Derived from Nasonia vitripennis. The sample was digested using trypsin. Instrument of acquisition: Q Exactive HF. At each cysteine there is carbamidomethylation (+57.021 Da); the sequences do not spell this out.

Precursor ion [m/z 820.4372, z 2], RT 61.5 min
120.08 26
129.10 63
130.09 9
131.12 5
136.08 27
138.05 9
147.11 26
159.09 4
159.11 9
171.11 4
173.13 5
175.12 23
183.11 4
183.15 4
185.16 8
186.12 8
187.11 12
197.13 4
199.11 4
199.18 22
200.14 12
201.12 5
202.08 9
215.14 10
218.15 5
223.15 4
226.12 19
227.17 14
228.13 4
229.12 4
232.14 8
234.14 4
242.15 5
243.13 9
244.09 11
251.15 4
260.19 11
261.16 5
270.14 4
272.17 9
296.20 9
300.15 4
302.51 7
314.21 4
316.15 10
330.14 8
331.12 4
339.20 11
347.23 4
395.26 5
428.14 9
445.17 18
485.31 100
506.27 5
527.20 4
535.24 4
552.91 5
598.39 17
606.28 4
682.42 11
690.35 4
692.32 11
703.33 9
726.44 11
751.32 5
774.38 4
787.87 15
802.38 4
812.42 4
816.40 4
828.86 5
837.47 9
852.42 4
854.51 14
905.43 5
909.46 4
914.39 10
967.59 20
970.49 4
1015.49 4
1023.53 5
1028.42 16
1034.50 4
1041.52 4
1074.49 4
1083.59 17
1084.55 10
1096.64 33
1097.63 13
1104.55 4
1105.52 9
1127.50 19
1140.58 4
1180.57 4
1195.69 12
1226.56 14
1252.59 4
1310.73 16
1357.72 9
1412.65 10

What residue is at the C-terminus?
Lysine (K).

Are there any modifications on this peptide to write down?
Modifications to report: none.

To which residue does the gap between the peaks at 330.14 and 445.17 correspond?
Observed difference: 115.03. Matching residue: aspartate (D). Residue mass: 115.03.

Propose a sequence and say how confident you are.
NSQDVELQQLPQLK (0.99)

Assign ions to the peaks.
129.10 = y1-H2O | 130.09 = y1-NH3 | 147.11 = y1 | 202.08 = b2 | 260.19 = y2 | 330.14 = b3 | 331.12 = int SQD | 339.20 = int QLP | 428.14 = b4-NH3 | 445.17 = b4 | 485.31 = y4 | 527.20 = b5-NH3 | 598.39 = y5 | 726.44 = y6 | 837.47 = y7-NH3 | 854.51 = y7 | 967.59 = y8 | 1096.64 = y9 | 1195.69 = y10 | 1310.73 = y11

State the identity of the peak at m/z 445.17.
For m/z 445.17, the assignment is b4: the first 4 residues (NSQD), charge 1+.